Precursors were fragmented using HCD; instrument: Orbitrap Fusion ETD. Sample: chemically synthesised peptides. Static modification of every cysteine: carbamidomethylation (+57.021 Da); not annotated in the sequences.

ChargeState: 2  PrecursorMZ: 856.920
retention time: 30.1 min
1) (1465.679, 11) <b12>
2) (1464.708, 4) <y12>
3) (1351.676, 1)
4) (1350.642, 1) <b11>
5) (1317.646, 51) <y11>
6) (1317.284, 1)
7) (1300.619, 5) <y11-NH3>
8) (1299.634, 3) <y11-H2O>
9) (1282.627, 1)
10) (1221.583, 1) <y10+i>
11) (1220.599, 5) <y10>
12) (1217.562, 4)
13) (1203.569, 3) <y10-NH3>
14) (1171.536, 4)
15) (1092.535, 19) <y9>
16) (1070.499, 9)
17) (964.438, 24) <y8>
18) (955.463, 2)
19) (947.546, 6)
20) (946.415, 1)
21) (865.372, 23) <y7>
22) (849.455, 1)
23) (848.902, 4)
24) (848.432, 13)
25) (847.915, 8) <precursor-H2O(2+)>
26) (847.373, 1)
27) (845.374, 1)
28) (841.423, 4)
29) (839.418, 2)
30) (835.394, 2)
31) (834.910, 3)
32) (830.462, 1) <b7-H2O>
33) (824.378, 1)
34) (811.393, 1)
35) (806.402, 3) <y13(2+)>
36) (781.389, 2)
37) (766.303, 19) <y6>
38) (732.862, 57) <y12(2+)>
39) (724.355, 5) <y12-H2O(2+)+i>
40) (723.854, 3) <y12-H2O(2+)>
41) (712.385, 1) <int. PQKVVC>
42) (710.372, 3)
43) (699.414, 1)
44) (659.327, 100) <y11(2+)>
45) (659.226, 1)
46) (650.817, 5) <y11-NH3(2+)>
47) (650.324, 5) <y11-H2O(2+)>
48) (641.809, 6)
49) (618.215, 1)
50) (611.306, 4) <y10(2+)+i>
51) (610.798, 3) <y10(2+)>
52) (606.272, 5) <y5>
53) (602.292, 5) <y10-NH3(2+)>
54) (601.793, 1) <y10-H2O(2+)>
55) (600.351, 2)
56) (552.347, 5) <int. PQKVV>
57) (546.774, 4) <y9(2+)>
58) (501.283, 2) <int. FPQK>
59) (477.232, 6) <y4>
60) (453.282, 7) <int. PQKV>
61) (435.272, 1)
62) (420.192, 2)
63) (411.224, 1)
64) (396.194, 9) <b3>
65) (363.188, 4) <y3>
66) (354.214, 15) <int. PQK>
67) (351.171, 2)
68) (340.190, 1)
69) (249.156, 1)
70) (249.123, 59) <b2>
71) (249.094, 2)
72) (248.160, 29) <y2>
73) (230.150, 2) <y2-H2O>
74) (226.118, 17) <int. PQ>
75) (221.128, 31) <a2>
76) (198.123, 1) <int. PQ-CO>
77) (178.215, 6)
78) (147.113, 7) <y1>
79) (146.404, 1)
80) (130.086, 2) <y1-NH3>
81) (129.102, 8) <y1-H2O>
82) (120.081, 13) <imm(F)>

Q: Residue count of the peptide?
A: 14 amino acid residues.

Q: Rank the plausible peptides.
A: TFFPQKVVCENDTK (very high)

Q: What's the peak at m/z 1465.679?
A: The identity of the m/z 1465.679 peak is b12: the first 12 residues (TFFPQKVVCEND), charge 1+.

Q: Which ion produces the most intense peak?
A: The annotation at m/z 659.327 is y11(2+), which stands for the last 11 residues (PQKVVCENDTK), charge 2+.

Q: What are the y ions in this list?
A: y1, y2, y3, y4, y5, y6, y7, y8, y9, y10, y11, y12 and y13.

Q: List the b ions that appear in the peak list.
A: b2, b3, b11 and b12.